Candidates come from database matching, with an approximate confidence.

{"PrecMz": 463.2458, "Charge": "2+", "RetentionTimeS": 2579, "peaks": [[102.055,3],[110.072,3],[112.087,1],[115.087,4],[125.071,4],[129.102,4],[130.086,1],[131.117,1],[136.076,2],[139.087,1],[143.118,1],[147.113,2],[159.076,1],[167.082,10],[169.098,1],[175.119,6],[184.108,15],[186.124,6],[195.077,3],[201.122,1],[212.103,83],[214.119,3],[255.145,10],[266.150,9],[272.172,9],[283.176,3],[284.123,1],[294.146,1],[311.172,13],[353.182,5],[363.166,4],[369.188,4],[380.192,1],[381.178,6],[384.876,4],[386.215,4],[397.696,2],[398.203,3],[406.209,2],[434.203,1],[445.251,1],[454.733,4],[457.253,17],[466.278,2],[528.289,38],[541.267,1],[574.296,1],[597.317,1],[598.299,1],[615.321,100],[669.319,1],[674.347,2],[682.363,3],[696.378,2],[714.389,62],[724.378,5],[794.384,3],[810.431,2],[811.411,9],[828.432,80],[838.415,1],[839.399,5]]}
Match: PNVSAANPR (near certain)
Modified residues: none
Formula: C38H64N14O13
Theoretical neutral mass: 924.4777 Da
Precursor error: -0.7 ppm
Bond coverage: 8 of 8
Protein match: Valine--tRNA ligase (VARS1, P26640)
Taxon: Homo sapiens
Neutral mass: 924.477 Da
Order not fixed by the main ion series: none
Identified fragments:
112.087  immonium R-NH3
159.076  internal SA
175.119  y1
184.108  a2
186.124  internal NV-CO
195.077  b2-NH3
212.103  b2
214.119  internal NV
255.145  y2-NH3
272.172  y2
283.176  a3
294.146  b3-NH3
311.172  b3
369.188  y3-NH3
380.192  b4-H2O
381.178  b4-NH3
386.215  y3
398.203  b4
406.209  y8-NH3²⁺
454.733  precursor-NH3²⁺
457.253  y4
528.289  y5
597.317  y6-H2O
598.299  y6-NH3
615.321  y6
696.378  y7-H2O
714.389  y7
811.411  y8-NH3
828.432  y8

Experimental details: The sample originates from Homo sapiens. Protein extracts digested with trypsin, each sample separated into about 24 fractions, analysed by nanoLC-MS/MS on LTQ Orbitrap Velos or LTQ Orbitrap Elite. Proteolysis was carried out with trypsin. Fragmentation | HCD.